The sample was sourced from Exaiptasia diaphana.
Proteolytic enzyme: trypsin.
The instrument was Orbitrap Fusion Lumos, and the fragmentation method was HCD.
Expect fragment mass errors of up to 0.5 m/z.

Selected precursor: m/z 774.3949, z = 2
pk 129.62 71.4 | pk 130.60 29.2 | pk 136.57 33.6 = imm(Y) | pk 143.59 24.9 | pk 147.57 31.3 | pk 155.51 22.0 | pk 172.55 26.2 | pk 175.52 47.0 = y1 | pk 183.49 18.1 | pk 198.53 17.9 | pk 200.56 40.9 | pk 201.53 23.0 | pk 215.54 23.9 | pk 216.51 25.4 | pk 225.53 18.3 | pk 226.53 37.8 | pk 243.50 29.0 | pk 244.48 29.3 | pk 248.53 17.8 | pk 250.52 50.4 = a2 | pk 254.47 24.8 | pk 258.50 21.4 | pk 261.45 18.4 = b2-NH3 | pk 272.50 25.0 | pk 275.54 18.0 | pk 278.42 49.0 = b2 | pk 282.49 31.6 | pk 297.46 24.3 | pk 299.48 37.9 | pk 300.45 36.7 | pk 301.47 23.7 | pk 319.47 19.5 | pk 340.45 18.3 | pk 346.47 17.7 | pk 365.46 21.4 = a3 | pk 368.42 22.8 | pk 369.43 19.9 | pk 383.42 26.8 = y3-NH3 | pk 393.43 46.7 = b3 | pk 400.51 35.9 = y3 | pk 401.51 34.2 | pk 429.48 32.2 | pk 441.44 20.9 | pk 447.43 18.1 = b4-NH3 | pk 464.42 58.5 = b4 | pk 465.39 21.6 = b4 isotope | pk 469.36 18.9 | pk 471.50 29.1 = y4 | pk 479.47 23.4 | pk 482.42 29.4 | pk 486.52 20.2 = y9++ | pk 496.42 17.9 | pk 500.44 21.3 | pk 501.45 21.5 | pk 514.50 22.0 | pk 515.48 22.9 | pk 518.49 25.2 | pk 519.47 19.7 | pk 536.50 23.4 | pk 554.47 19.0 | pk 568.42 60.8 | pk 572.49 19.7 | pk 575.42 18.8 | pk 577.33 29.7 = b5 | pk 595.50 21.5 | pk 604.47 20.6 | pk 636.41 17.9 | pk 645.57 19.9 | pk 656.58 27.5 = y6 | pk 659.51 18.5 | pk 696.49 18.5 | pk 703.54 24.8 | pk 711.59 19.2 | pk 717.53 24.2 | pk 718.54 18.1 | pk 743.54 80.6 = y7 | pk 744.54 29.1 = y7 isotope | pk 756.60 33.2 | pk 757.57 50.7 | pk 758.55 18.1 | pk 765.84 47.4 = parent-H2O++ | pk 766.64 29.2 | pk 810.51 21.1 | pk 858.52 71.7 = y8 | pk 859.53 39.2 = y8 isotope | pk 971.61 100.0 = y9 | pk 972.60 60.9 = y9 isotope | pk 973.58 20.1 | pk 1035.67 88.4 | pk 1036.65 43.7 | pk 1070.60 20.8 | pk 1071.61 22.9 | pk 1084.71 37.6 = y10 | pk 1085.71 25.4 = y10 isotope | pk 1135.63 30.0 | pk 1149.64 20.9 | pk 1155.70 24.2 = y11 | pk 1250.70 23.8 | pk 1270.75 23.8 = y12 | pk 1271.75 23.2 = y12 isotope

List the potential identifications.
NYDAIIDSGKAPQR - high, 99%